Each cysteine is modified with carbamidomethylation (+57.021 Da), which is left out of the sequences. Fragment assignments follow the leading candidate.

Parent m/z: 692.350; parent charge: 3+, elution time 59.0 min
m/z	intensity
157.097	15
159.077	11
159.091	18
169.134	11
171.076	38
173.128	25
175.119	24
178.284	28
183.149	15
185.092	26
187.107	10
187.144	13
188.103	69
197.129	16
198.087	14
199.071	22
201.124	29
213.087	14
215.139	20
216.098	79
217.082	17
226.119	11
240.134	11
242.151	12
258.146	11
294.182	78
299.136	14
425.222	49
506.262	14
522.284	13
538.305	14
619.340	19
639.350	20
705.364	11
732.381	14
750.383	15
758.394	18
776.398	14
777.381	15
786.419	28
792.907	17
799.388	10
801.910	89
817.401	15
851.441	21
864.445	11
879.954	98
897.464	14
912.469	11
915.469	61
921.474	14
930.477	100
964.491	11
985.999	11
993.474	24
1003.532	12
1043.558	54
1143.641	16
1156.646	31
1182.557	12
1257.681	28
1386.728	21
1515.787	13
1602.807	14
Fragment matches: nothing assigned
Likeliest peptide: no peptide assigned
Precursor neutral mass: 2074.028 Da

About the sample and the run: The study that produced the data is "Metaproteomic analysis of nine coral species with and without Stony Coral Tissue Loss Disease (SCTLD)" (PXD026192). Sample details: organism: Meandrina meandrites; material: coral nubbin (tissue with skeleton). The peptides come from proteins digested with trypsin. Spectra from Orbitrap Fusion Lumos.